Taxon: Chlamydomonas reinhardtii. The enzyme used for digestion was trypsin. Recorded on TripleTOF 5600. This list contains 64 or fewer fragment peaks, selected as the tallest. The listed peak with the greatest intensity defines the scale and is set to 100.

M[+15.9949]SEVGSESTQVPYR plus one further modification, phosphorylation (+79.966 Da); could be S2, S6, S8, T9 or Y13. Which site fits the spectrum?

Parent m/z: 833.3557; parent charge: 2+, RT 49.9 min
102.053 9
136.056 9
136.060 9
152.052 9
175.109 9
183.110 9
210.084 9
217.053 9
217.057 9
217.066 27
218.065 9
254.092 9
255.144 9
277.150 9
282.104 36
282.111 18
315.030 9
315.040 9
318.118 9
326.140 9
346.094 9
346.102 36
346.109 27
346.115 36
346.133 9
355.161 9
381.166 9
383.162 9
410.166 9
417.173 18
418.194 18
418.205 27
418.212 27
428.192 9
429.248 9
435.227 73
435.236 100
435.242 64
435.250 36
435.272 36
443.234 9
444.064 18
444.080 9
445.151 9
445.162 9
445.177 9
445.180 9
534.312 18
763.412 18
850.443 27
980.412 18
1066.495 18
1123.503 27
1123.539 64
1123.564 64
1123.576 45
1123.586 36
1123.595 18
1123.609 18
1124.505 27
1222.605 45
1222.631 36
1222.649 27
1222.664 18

Position of the modification: S2. Written out: M[+15.9949]S[+79.9663]EVGSESTQVPYR. Fits S2, not S6: b2 at 315.040, y10 at 1123.539 and y11 at 1222.605. S2, not S8, is consistent with y7 at 850.443, y10 at 1123.539 and y11 at 1222.605. The assignment to S2 agrees with y7 at 850.443, y10 at 1123.539 and y11 at 1222.605, while the assignment to T9 does not.

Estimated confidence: 0.99
Labelled peaks: 435.236 is y3; 1123.539 is y10; 1222.605 is y11; 217.066 is b2-H3PO4; 346.109 is b3-H3PO4; 418.205 is y3-NH3; 850.443 is y7; 534.312 is y4; 763.412 is y6; 315.040 is b2; 444.080 is b3; 445.177 is b4-H3PO4